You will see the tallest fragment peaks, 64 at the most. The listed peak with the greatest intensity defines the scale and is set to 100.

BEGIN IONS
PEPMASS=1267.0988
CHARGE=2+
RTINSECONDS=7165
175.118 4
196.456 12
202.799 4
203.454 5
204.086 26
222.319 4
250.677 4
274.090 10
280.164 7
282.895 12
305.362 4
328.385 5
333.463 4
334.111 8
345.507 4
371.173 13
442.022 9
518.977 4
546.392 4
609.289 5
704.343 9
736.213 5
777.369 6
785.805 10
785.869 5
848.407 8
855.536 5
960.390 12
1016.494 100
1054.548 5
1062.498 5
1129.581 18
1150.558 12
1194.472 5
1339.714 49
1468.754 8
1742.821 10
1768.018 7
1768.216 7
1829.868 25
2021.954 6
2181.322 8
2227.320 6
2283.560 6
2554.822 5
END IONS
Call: FSPLC[Carbamidomethyl]VSC[Carbamidomethyl]NEPIIPAAGSEETVR
Reliability: fairly confident
Modified residues: carbamidomethylation on C5 and carbamidomethylation on C8
Molecular formula: C108H173N29O37S2
Mass error: -6.2 ppm
Backbone bonds with an ion: 9 of 22
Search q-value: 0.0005
Observed mass: 2532.183 Da
Identified fragments:
* 175.118 = y1
* 371.173 = int. PLC[Carbamidomethyl]
* 704.343 = b6
* 777.369 = y7
* 848.407 = y8
* 1016.494 = y10
* 1129.581 = y11
* 1194.472 = b10
* 1339.714 = y13
* 1468.754 = y14
* 1742.821 = y16
* 1829.868 = y17

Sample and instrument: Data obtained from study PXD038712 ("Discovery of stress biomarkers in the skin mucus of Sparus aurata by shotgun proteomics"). Material from Sparus aurata was analysed. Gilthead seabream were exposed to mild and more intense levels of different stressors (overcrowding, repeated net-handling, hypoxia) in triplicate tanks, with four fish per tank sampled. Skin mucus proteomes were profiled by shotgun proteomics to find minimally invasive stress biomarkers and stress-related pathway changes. Experimental condition: material: skin mucus; treatment: hypoxia. Cleavage enzyme: trypsin. The measurements were made on Q Exactive.